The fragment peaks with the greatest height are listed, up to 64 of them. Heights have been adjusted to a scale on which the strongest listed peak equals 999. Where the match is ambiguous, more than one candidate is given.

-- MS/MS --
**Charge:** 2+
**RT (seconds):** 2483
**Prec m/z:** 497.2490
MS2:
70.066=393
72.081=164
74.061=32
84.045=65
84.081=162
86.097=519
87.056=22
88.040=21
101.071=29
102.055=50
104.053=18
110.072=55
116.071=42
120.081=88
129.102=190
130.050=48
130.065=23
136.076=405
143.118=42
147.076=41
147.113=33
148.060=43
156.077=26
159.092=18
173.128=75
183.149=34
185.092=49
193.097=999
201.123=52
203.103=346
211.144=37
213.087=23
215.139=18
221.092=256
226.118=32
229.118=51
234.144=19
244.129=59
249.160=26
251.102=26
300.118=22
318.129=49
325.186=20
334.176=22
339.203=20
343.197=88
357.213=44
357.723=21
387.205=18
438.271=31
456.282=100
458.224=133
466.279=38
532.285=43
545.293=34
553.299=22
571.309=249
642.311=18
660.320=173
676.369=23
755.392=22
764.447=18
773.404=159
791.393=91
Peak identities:
y2 203.103
y3 318.129
y5 545.293
y6 660.320
y7 773.404
y7^2 387.205
b2 221.092
b3 334.176
b6 676.369
b7 791.393
y1-H2O 88.040
y2-H2O 185.092
y3-H2O 300.118
y6-H2O 642.311
y7-H2O 755.392
a2 193.097
internal LD-CO 201.123
internal DP 213.087
internal LD 229.118
internal DK 244.129
internal DKV 343.197
internal LDK 357.213
internal LDKV 456.282
internal DKVD 458.224
imm. P 70.066
imm. V 72.081
imm. K-NH3 84.081
imm. L/I 86.097
imm. Y 136.076
Sequence: GYLDKVDPS
Posterior probability: 0.98
Mods: none
Calculated mass: 992.4815 Da
Precursor mass error: +2.0 ppm
Share of listed intensity explained: 74%
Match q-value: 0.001
From protein: ATP synthase subunit alpha, mitochondrial (atp-1, Q9XXK1)

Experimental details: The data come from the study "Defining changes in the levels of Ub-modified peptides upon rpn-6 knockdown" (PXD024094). Derived from Caenorhabditis elegans. Experimental condition: material: whole worms; genotype: wild type; time: day 5 of adulthood; extract: diGly (K-ε-GG) peptide enrichment; treatment: vector RNAi (control). Cleavage enzyme: trypsin. The instrument in this experiment was Q Exactive HF; ions were fragmented by HCD.